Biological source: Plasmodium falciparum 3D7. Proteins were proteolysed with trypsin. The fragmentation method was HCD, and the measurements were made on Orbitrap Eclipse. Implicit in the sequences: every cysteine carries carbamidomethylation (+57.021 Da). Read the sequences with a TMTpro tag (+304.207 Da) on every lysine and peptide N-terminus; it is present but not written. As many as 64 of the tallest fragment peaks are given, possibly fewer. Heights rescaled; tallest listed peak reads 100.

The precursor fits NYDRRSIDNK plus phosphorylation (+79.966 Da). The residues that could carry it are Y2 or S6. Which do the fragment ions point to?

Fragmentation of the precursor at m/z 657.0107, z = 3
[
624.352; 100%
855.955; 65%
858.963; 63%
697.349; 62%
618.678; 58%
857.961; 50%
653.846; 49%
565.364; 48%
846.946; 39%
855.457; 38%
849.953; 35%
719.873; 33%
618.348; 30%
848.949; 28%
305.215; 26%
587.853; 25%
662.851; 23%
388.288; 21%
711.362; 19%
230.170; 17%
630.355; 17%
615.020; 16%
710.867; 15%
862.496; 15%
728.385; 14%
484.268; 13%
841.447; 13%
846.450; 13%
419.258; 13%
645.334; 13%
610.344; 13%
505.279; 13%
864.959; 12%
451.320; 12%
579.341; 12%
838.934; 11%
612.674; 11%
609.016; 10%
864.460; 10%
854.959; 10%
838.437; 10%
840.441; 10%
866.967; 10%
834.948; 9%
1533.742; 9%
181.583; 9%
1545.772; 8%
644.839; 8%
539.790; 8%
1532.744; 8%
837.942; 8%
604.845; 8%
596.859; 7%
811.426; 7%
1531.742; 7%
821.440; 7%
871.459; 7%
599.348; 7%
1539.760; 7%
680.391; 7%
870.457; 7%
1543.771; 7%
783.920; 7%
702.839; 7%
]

Localized to S6: NYDRRS(ph)IDNK. S6, not Y2, is consistent with b5++ at 505.279 and b3+ at 697.349.

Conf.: 0.99
Ion assignments: 305.215 is whole tag | 419.258 is b1+ | 451.320 is y1+ | 505.279 is b5++ | 539.790 is b6-H3PO4++ | 565.364 is y2+ | 587.853 is y7-H3PO4++ | 624.352 is prec-H3PO4+++ | 653.846 is b8-H3PO4++ | 680.391 is y3+ | 697.349 is b3+ | 702.839 is b8++ | 710.867 is b9-H3PO4++ | 862.496 is y5-H3PO4+ | 1532.744 is y9-H2O+ | 1533.742 is y9-NH3+